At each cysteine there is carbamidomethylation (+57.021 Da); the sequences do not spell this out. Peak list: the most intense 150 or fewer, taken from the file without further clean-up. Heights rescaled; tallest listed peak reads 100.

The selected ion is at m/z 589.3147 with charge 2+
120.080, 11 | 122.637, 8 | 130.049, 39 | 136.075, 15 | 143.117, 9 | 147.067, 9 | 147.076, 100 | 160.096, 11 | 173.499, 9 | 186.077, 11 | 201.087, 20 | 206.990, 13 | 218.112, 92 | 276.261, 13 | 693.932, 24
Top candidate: no confident match
Measured neutral mass: 1176.615 Da

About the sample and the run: The origin of the sample is Staphylococcus aureus. The sample was digested using trypsin. Tandem mass spectra were obtained on Orbitrap Fusion Lumos.